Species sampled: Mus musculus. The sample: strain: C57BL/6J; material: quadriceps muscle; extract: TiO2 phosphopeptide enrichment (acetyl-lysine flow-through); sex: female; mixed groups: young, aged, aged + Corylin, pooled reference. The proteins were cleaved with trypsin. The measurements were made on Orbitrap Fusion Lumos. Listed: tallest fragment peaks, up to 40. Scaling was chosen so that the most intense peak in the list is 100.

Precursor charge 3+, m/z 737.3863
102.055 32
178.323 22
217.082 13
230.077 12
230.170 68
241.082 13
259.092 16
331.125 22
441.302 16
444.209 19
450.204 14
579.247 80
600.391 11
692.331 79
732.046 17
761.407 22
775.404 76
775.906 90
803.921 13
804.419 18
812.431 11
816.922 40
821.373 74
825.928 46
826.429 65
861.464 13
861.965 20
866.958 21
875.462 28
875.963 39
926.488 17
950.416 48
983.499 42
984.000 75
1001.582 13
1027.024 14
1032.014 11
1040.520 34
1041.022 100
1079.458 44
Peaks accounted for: 450.204 b2+ +[+229.1629]-C[+45.9877]A; 579.247 b3+ +E; 692.331 b4+ +L; 821.373 b5+ +E; 950.416 b6+ +E; 1079.458 b7+ +E; 775.404 b9++ +LK[+229.1629]; 825.928 b10++ +T; 875.462 b11++ +V; 444.209 y4-NH3+; 1001.582 y7-NH3+; 816.922 b10-H2O++; 241.082 int EE-H2O; 259.092 int EE; 600.391 int ELK[+229.1629]; 102.055 Imm-E; 230.170 intact tag; 775.906 b9++ isotope; 826.429 b10++ isotope; 875.963 b11++ isotope
Top candidate: [+229.1629]-C[+45.9877]AELEEELK[+229.1629]TVTNNL - 0.99
Modifications: a TMT 6/10/11-plex tag on the N-terminus, methylthio (MMTS) blocking on C1 and a TMT 6/10/11-plex tag on K9
Elemental formula: C88[13C]8H162N20[15N]2O32S2
Mass error: -0.2 ppm
Explained intensity: 64%
Cleavages seen: 9 of 14
Neutral mass: 2209.137 Da
Termini: one end was not made by the enzyme
Residues whose order the peaks leave open: C1-A2, L8-K9, T12-L15